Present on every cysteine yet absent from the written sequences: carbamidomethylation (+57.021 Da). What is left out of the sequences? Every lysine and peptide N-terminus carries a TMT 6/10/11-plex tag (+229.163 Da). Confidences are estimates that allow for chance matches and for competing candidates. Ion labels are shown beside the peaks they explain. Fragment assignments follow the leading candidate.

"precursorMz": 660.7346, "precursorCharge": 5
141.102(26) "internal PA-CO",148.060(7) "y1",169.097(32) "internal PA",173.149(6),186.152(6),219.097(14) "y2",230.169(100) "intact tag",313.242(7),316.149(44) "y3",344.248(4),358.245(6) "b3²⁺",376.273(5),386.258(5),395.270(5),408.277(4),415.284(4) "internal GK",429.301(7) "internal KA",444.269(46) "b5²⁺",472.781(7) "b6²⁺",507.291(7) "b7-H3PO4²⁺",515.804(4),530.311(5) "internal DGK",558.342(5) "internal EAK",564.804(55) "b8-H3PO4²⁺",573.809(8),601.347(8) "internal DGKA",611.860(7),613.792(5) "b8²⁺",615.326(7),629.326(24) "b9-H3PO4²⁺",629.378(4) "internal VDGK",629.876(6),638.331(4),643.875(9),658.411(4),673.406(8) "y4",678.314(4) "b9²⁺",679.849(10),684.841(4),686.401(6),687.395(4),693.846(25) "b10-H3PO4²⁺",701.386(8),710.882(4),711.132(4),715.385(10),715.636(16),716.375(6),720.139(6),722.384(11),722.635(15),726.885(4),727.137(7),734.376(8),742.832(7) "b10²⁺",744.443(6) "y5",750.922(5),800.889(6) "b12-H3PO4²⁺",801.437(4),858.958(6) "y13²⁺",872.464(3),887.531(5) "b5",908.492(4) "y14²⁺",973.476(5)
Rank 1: KGAGDGS(ph)DEEVDGKADGAEAKPAE (firm, 99%)
PTMs: phosphorylation on S7
Elemental formula: C124[13C]16H228N31[15N]4O53P
Calculated monoisotopic mass: 3298.6378 Da
Precursor error: -0.3 ppm
Share of listed intensity explained: 67%
Bond coverage: 12 of 23
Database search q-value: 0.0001
From protein: Myosin-9 (MYH9, P35579)
Protein's organism: Homo sapiens

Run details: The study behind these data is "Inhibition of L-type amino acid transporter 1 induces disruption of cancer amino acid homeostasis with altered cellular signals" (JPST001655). Derived from Homo sapiens. Conditions of this sample: material: biliary tract cancer cells; strain: KKU-100; time: 15 min; extract: Fe(III)-IMAC phosphopeptide enrichment. The digestion used trypsin. The peptides were measured on Q Exactive.